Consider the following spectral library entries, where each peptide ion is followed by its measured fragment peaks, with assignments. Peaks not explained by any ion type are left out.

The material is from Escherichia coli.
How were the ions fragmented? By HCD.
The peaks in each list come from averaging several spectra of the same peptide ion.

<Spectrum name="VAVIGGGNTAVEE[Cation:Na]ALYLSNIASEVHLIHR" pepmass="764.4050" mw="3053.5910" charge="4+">
<mz>102.0552 110.0714 136.0759 143.1181 158.0931 173.1287 175.1192 183.1139 185.1652 201.1238 202.0825 213.1610 270.1819 312.1790 425.2625 531.2956 538.3478 675.4048 688.3792 774.4761 903.5222 990.5483 1058.5483 1061.5873 1108.0831 1143.6086 1144.1012 1174.6694 1219.6097 1375.7406</mz>
<i>10 18 54 49 5 100 54 5 23 27 19 8 50 18 16 11 20 25 10 12 8 37 12 54 8 6 10 9 6 17</i>
<label>"immonium E" "immonium H" "immonium Y" "a2" "y1-NH3" "int. LS-CO" "y1" "int. LS-H2O" "int. VI-CO" "int. LS" "int. SN" "int. VI" "b3" "y2" "y3" "y9++" "y4" "y5" "y12++" "y6" "y7" "y8" "y18++" "y9" "y19++" "y20++" "y20++ isotope" "y10" "b13" "y12"</label>
</Spectrum>
Estimated confidence: high

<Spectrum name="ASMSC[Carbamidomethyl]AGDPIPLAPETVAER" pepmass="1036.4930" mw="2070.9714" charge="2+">
<mz>102.0550 104.0531 129.0661 173.0557 175.1190 248.0696 319.1073 359.1355 375.1993 377.1478 404.1223 537.1772 541.7943 575.3156 590.1999 762.2556 780.2684 801.4092 872.4478 990.3990 1027.9709 1082.5845 1271.5621 1292.7191 1407.7335 1464.7632 1535.7914</mz>
<i>3 6 3 7 16 4 2 3 3 3 9 3 3 3 3 6 10 39 19 9 8 100 3 66 3 9 3</i>
<label>"immonium E" "immonium M" "int. AG" "int. GD" "y1" "int. SC[Carbamidomethyl]" "int. SC[Carbamidomethyl]A" "b4-H2O" "y3" "b4" "int. C[Carbamidomethyl]AGD" "b5" "y10++" "y5" "b6-H2O" "b8-H2O" "b8" "y7" "y8" "b10" "precursor-NH3++" "y10" "b13" "y12" "y13" "y14" "y15"</label>
</Spectrum>
Estimated confidence: high

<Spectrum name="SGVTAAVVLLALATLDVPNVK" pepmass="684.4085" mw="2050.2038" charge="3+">
<mz>129.1025 130.0870 147.1128 242.1518 244.1310 246.1811 330.1682 345.1763 346.1848 401.2032 440.2537 457.2772 556.3488 671.3837 784.4618 885.5190 938.5389 956.5545</mz>
<i>32 13 27 14 17 9 12 35 10 9 11 100 19 14 10 10 9 11</i>
<label>"y1-H2O" "y1-NH3" "y1" "int. AAV" "b3" "y2" "int. TLD" "b4" "b4 isotope" "int. ATLD" "y4-NH3" "y4" "y5" "y6" "y7" "y8" "y9-H2O" "y9"</label>
</Spectrum>
Estimated confidence: high

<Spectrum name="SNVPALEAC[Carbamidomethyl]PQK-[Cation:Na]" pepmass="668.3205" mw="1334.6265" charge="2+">
<mz>101.0711 157.1337 169.0974 174.0874 185.0559 185.1286 202.0825 226.1191 273.1564 282.1815 301.1511 518.2479 625.2740 736.2987 754.3149 850.3814 867.4004 920.4218 921.4181 938.4370 1017.4759 1018.4670 1035.4897 1134.5621</mz>
<i>2 2 10 9 10 2 100 3 2 2 5 9 9 2 6 2 10 2 2 16 4 7 63 3</i>
<label>"immonium Q" "int. AL-CO" "y1" "a2" "b2-NH3" "int. AL" "b2" "int. PQ" "a3" "int. PAL" "b3" "y9++" "y5" "y6-H2O" "y6" "y7-NH3" "y7" "y8-H2O" "y8-NH3" "y8" "y9-H2O" "y9-NH3" "y9" "y10"</label>
</Spectrum>
Estimated confidence: high